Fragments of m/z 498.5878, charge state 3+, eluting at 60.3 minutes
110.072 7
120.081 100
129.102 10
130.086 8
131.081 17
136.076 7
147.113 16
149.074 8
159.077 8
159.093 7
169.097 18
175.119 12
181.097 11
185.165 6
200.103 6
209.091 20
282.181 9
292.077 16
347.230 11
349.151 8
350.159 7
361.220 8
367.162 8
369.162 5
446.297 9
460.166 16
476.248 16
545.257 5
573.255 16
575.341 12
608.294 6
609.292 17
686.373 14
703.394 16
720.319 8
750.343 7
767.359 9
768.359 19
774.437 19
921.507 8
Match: MC(cam)PAIFAQEVSLK
Confidence: very strong
Could also be: none
Modifications: carbamidomethylation on C2; Formula: C66H108N16O19S2; Error: -0.2 ppm; Matched intensity: 60%; Bonds covered: 9 of 12; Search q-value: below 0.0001; Observed mass: 1492.742 Da; Stretches of unproven order: M1-C2, P3-A4, S11-L12
Fragment annotation:
immonium F	120.081
y1-H2O	129.102
y1-NH3	130.086
y1	147.113
int. PA	169.097
int. AQ	200.103
int. PAI	282.181
b2	292.077
y3	347.230
y4	446.297
b4	460.166
a5	545.257
b5	573.255
y5	575.341
y6-NH3	686.373
y6	703.394
b6	720.319
y7	774.437
y8	921.507

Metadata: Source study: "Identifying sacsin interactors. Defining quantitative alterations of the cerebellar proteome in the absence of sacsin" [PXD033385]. Organisms in this study: Homo sapiens and Mus musculus. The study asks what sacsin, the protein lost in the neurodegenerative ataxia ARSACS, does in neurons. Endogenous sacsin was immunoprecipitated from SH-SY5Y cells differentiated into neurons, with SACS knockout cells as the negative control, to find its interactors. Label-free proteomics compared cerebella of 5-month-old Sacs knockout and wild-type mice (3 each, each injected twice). Experimental condition: strain: C57BL/6; material: cerebellum; genotype: wild type; extract: whole tissue lysate (8 M urea); method: Orbitrap Exploris 480. The sample was digested using trypsin. Fragmentation technique: HCD.